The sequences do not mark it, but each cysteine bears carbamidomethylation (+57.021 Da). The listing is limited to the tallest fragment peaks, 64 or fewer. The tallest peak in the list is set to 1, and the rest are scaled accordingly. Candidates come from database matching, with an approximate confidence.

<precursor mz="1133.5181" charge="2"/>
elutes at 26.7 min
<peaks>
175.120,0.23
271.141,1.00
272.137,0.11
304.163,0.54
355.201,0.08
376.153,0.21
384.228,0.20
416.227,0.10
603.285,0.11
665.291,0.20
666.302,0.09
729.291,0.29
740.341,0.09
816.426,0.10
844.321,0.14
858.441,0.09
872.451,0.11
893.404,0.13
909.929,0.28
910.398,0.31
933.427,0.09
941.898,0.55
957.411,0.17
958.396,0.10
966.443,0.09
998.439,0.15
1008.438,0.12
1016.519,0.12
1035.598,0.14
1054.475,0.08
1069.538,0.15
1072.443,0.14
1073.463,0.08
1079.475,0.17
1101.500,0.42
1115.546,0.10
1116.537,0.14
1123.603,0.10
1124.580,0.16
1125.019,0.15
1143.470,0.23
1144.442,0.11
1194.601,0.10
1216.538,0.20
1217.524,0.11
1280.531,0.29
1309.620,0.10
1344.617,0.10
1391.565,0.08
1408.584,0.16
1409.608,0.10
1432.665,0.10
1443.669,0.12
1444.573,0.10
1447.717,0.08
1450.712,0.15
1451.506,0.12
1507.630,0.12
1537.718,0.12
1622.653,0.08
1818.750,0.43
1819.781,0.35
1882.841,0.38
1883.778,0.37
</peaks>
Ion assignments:
y1: 175.120
b3: 271.141
y2: 304.163
internal PYD: 376.153
b4: 384.228
y5-CH4SO: 665.291
y5: 729.291
internal PYDVQH: 740.341
y6: 844.321
b8: 858.441
y7-CH4SO: 893.404
y15(2+): 941.898
y7: 957.411
y16-CH4SO(2+): 966.443
y16(2+): 998.439
y8-CH4SO: 1008.438
y8: 1072.443
y9-CH4SO: 1079.475
precursor-NH3(2+): 1125.019
y9: 1143.470
b11: 1194.601
y10-CH4SO: 1216.538
y10: 1280.531
b12: 1309.620
y11-NH3: 1391.565
y11: 1408.584
y12: 1507.630
b14: 1537.718
Top hit: AAQLPYDVQHADIDYM[Oxidation]DER (confidence 0.99)
Modified residues: oxidation on M16 | Precursor error: +9.2 ppm | Share of listed intensity explained: 52% | Cleavages seen: 12 of 18 | Protein match: Maltase-glucoamylase (MGAM, O43451) | Residues: 402-420 | Observed mass: 2265.022 Da

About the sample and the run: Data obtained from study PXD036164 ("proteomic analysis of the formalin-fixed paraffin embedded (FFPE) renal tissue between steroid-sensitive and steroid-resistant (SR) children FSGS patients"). Species of origin: Homo sapiens. The peptides result from digestion with trypsin. Recorded with HCD fragmentation (instrument: Q Exactive HF).